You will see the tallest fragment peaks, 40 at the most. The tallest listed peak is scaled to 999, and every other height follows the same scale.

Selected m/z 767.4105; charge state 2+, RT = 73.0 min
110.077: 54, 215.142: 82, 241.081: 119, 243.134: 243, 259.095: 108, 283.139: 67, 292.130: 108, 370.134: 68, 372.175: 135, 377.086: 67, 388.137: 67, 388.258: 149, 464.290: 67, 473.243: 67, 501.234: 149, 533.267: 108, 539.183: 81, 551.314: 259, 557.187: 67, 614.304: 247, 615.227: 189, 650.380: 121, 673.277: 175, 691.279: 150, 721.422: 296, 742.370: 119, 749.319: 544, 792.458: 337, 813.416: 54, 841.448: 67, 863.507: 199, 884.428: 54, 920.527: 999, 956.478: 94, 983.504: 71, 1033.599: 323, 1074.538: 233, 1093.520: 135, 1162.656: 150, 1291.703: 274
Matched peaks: 920.527 [y10] | 792.458 [y8] | 1033.599 [y11] | 721.422 [y7] | 1291.703 [y13] | 551.314 [y5] | 614.304 [b5] | 243.134 [b2] | 863.507 [y9] | 1162.656 [y12] | 388.258 [y4] | 372.175 [b3] | 650.380 [y6] | 241.081 [internal-EE-H2O] | 742.370 [b7] | 259.095 [internal-EE] | 292.130 [internal-YAG] | 215.142 [a2] | 983.504 [b10] | 388.137 [internal-EEE] | 884.428 [b9]
Assignment: IEEELGAAAVYAGLK (99%)
Elemental formula: C69H112N16O23
Mass error: -1.4 ppm
Bond coverage: 10 of 14
Residues the ladder does not order: I1-E2, A12-K15

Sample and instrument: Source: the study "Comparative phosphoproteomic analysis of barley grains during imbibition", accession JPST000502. Sample details: organism: Hordeum vulgare; strain: Golden Promise; material: embryo; extract: phosphopeptide enrichment (HAMMOC, titania). Proteins were digested with trypsin. Spectrometer: TripleTOF 5600.